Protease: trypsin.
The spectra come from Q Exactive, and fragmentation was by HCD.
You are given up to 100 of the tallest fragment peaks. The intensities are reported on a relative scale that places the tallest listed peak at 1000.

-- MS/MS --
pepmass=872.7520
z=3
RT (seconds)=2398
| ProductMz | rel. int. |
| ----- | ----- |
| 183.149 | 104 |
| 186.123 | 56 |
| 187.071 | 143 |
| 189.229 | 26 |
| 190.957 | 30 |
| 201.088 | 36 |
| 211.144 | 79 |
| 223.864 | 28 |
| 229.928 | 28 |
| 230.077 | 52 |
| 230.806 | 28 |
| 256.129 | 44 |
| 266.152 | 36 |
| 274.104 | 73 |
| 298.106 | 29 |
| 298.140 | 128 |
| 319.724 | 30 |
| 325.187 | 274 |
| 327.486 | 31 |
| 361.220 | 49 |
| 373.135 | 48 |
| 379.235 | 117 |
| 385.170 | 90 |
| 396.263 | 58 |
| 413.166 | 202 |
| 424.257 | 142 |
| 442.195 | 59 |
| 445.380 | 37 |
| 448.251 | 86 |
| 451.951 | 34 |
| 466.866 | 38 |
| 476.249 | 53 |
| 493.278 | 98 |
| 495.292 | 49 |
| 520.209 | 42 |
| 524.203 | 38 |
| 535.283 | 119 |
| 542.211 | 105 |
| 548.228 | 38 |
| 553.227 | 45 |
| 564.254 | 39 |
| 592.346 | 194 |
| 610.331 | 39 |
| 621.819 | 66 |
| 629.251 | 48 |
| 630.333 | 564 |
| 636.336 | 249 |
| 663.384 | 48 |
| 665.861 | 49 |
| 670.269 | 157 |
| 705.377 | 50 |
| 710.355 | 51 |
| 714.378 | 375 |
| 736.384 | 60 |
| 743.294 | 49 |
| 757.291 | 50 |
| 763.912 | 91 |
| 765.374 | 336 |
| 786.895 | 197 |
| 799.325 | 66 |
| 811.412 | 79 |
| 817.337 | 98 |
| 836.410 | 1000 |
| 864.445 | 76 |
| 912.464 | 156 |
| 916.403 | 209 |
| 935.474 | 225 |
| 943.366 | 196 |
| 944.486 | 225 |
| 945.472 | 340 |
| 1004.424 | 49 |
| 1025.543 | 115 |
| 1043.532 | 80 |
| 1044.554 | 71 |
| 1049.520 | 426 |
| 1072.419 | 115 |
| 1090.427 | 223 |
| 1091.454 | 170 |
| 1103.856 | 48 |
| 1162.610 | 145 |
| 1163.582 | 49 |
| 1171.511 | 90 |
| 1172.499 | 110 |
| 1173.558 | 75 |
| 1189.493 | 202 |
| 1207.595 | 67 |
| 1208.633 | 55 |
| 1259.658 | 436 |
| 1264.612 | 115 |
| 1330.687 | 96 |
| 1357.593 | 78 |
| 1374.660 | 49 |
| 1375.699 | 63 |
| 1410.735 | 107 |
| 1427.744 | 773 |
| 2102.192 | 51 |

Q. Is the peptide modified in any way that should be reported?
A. No, none.

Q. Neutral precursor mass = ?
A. With 1.00728 as the proton mass, (m/z − 1.00728) × 3 = 2615.234 Da.

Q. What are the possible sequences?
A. DASPAEDEQFVPAPLNVAETSSSVR 0.99

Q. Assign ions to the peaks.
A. 361.220 is y3 | 448.251 is y4 | 535.283 is y5 | 636.336 is y6 | 765.374 is y7 | 836.410 is y8 | 935.474 is y9 | 1049.520 is y10 | 1162.610 is y11 | 1259.658 is y12 | 630.333 is y12^2 | 1330.687 is y13 | 665.861 is y13^2 | 1427.744 is y14 | 714.378 is y14^2 | 763.912 is y15^2 | 187.071 is b2 | 274.104 is b3 | 442.195 is b5 | 943.366 is b9 | 1090.427 is b10 | 1189.493 is b11 | 1357.593 is b13 | 621.819 is y12-17^2 | 1410.735 is y14-17 | 705.377 is y14-18^2 | 553.227 is b6-18 | 1072.419 is b10-18 | 183.149 is internal-PL-28 | 201.088 is internal-AE | 211.144 is internal-PL | 256.129 is internal-ASP | 266.152 is internal-PAP | 298.140 is internal-PAE | 325.187 is internal-PLN | 373.135 is internal-DEQ | 379.235 is internal-PAPL | 385.170 is internal-SPAE | 413.166 is internal-PAED | 424.257 is internal-PLNV | 493.278 is internal-PAPLN | 495.292 is internal-PLNVA | 542.211 is internal-PAEDE | 592.346 is internal-PAPLNV | 670.269 is internal-PAEDEQ

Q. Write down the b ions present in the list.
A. b2, b3, b5, b9, b10, b11 and b13.